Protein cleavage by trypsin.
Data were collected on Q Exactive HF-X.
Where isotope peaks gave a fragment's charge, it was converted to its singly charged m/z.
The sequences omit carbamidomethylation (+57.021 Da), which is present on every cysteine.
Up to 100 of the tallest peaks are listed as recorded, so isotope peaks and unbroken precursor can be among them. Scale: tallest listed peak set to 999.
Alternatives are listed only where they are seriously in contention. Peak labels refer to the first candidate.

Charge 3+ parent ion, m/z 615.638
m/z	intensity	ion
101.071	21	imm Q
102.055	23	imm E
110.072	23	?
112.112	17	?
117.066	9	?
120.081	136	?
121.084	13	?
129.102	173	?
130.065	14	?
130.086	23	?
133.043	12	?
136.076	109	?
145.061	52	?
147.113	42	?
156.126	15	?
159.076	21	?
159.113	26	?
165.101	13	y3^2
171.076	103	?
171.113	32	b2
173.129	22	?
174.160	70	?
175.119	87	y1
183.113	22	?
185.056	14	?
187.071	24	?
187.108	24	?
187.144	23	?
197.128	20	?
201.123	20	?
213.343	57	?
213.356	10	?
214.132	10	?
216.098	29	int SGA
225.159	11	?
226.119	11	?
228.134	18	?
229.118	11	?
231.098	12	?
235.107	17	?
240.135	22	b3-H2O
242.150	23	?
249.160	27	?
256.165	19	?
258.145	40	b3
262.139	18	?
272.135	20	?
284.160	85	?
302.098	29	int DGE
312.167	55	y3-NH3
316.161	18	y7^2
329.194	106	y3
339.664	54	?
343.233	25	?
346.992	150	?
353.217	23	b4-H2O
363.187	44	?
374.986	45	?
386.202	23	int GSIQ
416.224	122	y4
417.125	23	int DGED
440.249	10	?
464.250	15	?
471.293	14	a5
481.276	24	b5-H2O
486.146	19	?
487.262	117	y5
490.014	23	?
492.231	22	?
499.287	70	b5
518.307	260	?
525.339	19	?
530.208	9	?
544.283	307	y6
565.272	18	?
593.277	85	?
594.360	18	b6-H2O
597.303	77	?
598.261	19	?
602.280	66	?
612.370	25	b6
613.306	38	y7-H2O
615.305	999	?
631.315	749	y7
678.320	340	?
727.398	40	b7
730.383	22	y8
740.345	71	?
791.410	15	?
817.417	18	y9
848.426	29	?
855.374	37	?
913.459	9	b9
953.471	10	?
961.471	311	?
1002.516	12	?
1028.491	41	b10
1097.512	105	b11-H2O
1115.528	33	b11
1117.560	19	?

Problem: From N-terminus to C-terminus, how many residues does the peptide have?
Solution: 19 residues in total.

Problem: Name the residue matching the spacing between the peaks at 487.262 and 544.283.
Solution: Gap: 57.021 | Match: glycine (G) | Residue mass: 57.021

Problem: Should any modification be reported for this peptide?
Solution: No modifications to list.

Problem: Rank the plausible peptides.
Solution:
  LGSIQIDGEDSVSGASPGR 0.99

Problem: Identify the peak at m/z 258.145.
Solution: Peak m/z 258.145 -> b3: the first 3 residues (LGS), charge 1+.

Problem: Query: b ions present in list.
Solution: b2, b3, b5, b6, b7, b9, b10 and b11.